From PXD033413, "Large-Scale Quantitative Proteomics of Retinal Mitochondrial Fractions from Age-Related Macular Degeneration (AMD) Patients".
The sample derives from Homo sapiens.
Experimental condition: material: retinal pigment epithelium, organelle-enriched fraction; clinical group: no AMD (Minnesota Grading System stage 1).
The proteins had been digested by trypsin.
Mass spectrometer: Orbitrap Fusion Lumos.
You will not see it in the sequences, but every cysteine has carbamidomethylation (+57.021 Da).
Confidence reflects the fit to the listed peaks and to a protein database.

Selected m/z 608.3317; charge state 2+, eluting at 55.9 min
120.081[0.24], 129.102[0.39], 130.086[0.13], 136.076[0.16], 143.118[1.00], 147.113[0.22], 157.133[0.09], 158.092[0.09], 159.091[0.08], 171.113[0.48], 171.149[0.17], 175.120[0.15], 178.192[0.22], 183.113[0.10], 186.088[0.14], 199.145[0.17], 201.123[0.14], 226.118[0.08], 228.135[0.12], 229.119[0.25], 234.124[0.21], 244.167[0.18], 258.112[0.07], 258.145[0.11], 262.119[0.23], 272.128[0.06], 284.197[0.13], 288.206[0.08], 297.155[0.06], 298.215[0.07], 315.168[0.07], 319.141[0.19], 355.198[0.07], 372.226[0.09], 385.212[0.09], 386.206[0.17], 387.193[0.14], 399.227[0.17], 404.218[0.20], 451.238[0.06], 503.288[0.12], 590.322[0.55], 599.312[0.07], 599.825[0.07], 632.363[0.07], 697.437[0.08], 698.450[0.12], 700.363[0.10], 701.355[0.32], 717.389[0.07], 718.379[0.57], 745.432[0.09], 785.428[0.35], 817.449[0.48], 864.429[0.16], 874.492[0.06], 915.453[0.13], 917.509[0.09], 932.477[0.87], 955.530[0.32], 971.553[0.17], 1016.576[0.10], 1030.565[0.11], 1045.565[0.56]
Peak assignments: 143.118 = a2, 932.477 = y8, 718.379 = y6, 1045.565 = y9, 590.322 = y5, 817.449 = y7, 171.113 = b2, 129.102 = y1-H2O, 701.355 = y6-NH3, 229.119 = LD internal, 147.113 = y1, 404.218 = y3, 386.206 = y3-H2O, 399.227 = b4, 201.123 = LD-CO internal, 387.193 = y3-NH3, 130.086 = y1-NH3, 284.197 = b3, 915.453 = y8-NH3, 503.288 = y4, 228.135 = VQ internal, 258.145 = y2-H2O, 700.363 = y6-H2O, 258.112 = QE internal, 315.168 = VQS internal, 599.825 = parent-NH3²⁺
Assignment: GILDVQSVQEK
Probability correct: 99%
Error: -1.5 ppm
Protein's organism: Homo sapiens
Observed mass: 1214.649 Da
Order not fixed by the main ion series: G1-I2, Q9-E10
Apparently also in the isolation window: NFGIGQDIQPK (2+, m/z 608.82): 244.167 = y2, 262.119 = b2, 319.141 = b3, 372.226 = y3, 785.428 = y7, 955.530 = y9